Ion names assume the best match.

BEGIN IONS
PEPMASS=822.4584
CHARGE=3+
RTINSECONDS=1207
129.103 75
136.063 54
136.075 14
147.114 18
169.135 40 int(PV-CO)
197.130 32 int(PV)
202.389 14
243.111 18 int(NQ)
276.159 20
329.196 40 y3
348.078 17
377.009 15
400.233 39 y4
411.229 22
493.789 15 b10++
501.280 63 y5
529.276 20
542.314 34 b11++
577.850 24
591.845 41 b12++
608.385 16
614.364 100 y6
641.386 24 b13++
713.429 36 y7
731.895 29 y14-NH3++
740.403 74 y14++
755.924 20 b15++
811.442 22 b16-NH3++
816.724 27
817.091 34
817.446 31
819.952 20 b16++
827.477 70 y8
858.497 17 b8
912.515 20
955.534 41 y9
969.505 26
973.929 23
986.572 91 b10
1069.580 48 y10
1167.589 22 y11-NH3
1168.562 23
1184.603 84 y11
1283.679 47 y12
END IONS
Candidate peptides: {"TKKLTTNAGAPVVDNQNVLTAGPR": "98%"}
PTMs: none | Formula: C105H181N33O35 | Theoretical neutral mass: 2464.3398 Da | Mass error: +5.5 ppm | Cleavages seen: 13 of 23 | Source protein: Catalase (C3Y92_04790, A0A4P6HIF8) | Protein positions: 2-25 | Neutral mass: 2464.353 Da | Stretches of unproven order: T1-A8, G9-A10, G22-R24

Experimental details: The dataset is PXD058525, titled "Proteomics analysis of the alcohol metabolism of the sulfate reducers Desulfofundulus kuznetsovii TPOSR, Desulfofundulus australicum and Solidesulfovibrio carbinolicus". Digestion: trypsin. Mass spectrometer Orbitrap Exploris 480, fragmentation HCD.